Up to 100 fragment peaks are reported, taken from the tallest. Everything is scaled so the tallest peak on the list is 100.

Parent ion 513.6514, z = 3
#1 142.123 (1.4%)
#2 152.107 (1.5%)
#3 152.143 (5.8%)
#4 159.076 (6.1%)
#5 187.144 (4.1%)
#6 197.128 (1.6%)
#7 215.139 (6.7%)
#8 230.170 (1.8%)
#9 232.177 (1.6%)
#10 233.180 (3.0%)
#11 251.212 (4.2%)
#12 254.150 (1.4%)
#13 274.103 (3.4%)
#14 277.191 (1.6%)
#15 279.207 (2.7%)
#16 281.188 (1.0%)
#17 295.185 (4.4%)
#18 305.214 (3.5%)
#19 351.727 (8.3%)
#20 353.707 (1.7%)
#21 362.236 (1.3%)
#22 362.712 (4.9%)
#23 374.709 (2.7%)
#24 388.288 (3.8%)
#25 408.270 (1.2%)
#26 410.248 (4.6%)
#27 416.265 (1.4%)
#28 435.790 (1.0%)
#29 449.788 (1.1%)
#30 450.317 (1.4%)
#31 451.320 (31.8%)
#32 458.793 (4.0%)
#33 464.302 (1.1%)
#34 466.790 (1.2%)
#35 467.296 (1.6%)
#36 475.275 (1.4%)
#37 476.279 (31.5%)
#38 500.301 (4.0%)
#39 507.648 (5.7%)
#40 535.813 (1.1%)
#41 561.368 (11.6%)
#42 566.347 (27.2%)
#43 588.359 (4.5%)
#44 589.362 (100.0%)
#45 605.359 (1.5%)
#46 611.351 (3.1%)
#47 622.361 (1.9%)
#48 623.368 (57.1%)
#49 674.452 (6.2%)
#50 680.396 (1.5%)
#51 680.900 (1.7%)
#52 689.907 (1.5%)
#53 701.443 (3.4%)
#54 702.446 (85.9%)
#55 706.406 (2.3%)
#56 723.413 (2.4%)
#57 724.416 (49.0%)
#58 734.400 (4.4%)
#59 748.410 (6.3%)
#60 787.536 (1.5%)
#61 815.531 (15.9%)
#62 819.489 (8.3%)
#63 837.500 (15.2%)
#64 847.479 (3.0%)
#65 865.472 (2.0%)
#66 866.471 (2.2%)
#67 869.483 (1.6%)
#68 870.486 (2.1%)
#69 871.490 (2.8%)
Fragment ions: 451.320: y1, 566.347: y2, 623.368: y3, 724.416: y4, 362.712: y4++, 837.500: y5, 362.236: b1, 476.279: b2, 589.362: b3, 702.446: b4, 815.531: b5, 605.359: y3-H2O, 706.406: y4-H2O, 353.707: y4-H2O++, 819.489: y5-H2O, 410.248: y5-H2O++, 466.790: y6-H2O++, 561.368: a3, 674.452: a4, 787.536: a5, 507.648: precursor-H2O+++, 159.076: internal TG, 187.144: internal LT-CO, 197.128: internal LT-H2O, 215.139: internal LT, 274.103: internal TGD, 305.214: cleaved tag
Peptide: [+304.2071]-GNLLLTGDK[+304.2071] - very strong
Modified residues: a TMTpro tag on the N-terminus and a TMTpro tag on K9
Formula: C56[13C]14H121N13[15N]4O20
Intensity explained: 82%
Backbone bonds with an ion: 8 of 8
From protein: E3 ubiquitin-protein ligase UBR4 (Ubr4, A2AN08)
Protein's organism: Mus musculus
Residues the ladder does not order: none

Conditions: Species sampled: Mus musculus. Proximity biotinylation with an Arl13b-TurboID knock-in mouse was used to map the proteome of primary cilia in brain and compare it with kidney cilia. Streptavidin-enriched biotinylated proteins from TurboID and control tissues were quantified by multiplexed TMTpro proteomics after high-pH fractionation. Sample details: extract: streptavidin-enriched biotinylated proteins; fraction: fraction 9. Proteins were digested with trypsin. Which fragmentation method? HCD.